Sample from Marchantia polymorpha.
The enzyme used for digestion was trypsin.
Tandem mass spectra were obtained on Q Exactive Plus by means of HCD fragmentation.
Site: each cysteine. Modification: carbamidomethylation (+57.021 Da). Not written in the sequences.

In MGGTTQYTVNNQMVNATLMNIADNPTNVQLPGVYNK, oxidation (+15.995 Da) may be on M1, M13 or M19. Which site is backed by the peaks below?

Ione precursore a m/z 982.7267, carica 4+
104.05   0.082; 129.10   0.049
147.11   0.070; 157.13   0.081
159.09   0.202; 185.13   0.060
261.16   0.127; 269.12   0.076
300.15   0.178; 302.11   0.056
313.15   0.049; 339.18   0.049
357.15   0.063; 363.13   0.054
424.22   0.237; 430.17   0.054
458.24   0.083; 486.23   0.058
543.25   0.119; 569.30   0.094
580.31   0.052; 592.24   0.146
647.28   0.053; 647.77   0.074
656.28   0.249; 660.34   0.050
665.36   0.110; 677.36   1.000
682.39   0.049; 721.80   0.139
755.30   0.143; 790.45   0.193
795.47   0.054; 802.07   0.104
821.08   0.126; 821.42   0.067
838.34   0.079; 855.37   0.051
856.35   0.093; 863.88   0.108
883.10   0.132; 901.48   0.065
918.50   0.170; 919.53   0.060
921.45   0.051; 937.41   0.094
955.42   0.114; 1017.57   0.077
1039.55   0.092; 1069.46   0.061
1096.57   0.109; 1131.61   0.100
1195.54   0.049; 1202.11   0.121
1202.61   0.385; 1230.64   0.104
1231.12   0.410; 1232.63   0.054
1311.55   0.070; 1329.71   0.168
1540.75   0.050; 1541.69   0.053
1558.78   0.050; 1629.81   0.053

Supporting ion data: b6+ at 592.24, b7+ at 755.30 and b9+ at 955.42. Fit: M1, not M13. M1 accounts for b6+ at 592.24, b7+ at 755.30 and b9+ at 955.42, which M19 cannot do. The modification is placed on M1, which gives M(+15.99)GGTTQYTVNNQMVNATLMNIADNPTNVQLPGVYNK.

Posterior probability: 99%
Marked peaks: imm. M 104.05; y1-H2O+ 129.10; y1+ 147.11; y2+ 261.16; int NPT 313.15; y6++ 339.18; b4+ 363.13; y3+ 424.22; y5+ 580.31; b6+ 592.24; y12++ 665.36; y6+ 677.36; b7+ 755.30; y7+ 790.45; b8-H2O+ 838.34; b8+ 856.35; y8-NH3+ 901.48; y8+ 918.50; b9-H2O+ 937.41; b9+ 955.42; y9+ 1017.57; b10+ 1069.46; y10+ 1131.61; b12+ 1311.55; y12+ 1329.71; y14+ 1558.78; y15+ 1629.81
Probable co-eluting peptide: ALDWGPDGGPDLIVDDGGDATLLIHEGVK (3+), giving b2+ 185.13; b3+ 300.15; b4+ 486.23; b5+ 543.25; y5+ 569.30; y6+ 682.39; y7+ 795.47